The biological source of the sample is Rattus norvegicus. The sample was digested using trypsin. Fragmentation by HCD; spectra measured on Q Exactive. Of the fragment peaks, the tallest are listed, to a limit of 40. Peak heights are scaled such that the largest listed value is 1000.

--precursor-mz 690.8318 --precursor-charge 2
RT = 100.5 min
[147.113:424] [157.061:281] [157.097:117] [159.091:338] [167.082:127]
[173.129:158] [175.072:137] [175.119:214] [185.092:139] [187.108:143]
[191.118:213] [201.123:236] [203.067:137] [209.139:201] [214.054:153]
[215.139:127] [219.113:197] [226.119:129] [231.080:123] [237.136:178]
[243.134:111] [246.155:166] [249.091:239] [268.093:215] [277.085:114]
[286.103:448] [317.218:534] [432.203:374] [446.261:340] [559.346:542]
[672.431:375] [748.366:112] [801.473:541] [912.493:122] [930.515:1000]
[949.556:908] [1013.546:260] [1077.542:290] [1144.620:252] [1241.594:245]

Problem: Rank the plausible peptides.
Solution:
1. DSTM(ox)EEILEGLK [99%]

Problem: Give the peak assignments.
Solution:
m/z 147.113: y1
m/z 175.072: a2
m/z 203.067: b2
m/z 215.139: EI-CO internal
m/z 231.080: TM(ox)-H2O internal
m/z 243.134: EI internal
m/z 249.091: TM(ox) internal
m/z 277.085: M(ox)E internal
m/z 286.103: b3-H2O
m/z 317.218: y3
m/z 446.261: y4
m/z 559.346: y5
m/z 672.431: y6
m/z 801.473: y7
m/z 912.493: y8-H2O
m/z 930.515: y8
m/z 1013.546: y9-CH4SO
m/z 1077.542: y9